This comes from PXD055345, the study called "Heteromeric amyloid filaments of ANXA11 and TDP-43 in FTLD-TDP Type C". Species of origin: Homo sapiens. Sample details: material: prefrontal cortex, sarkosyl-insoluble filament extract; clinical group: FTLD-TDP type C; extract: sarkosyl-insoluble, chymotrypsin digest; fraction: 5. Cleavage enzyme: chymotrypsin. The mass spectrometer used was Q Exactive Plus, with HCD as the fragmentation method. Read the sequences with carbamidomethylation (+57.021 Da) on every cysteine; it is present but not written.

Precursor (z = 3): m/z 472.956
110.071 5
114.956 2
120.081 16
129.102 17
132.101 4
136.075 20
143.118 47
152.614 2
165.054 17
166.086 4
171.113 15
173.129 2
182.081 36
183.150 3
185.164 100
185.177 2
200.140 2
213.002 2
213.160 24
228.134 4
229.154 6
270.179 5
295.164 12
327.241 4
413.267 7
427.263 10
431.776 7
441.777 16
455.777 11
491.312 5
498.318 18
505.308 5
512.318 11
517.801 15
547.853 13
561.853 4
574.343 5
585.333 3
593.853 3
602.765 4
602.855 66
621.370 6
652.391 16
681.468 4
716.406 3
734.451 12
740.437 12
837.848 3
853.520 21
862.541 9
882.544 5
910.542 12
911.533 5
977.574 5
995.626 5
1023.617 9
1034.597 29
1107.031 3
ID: LVGIGDKIRGILY
Certainty: firm
PTMs: none; Backbone bonds with an ion: 11 of 12; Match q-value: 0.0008; Protein's organism: Homo sapiens; Neutral mass: 1415.846 Da; Peptide ends: one end was not made by the enzyme; Stretches of unproven order: R9-G10
Fragment annotation: 136.075 [immonium Y], 143.118 [GI-CO internal], 171.113 [GI internal], 182.081 [y(1)], 185.164 [a(2)], 213.160 [b(2)], 228.134 [GIG internal], 270.179 [b(3)], 295.164 [y(2)], 431.776 [y(7)++], 505.308 [b(10)++], 517.801 [y(9)++], 561.853 [b(11)++], 574.343 [y(10)++], 593.853 [y(11)-H2O++], 602.855 [y(11)++], 621.370 [y(5)], 652.391 [y(12)++], 734.451 [y(6)], 862.541 [y(7)], 977.574 [y(8)], 1034.597 [y(9)]